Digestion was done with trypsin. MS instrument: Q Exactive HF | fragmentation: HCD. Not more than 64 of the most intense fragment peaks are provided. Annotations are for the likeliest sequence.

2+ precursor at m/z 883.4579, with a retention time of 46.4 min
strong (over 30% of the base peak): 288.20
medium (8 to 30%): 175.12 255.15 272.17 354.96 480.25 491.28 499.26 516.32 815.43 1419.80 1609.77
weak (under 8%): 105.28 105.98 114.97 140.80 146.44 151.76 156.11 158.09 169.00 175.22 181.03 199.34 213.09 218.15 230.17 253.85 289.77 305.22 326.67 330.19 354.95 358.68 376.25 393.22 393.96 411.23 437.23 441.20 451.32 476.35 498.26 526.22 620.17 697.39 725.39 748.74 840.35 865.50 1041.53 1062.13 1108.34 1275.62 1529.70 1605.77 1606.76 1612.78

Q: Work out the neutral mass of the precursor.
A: With 1.00728 as the proton mass, (m/z − 1.00728) × 2 = 1764.901 Da.

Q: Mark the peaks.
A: y1-NH3 158.09, y1 175.12, PD internal 213.09, y2 288.20, tag ion 305.22, b1 376.25, PDLD internal 441.20, b2 491.28, y4 516.32, PESPD internal 526.22, a4 697.39, b4 725.39, y7 815.43, y9 1041.53, y11 1275.62

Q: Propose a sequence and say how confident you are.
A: (tmtpro)-ADFSPESPDLDLR - 99%

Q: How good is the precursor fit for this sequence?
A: Error in ppm: +8.9 (calculated m/z 883.4500).

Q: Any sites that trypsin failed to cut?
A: None were missed.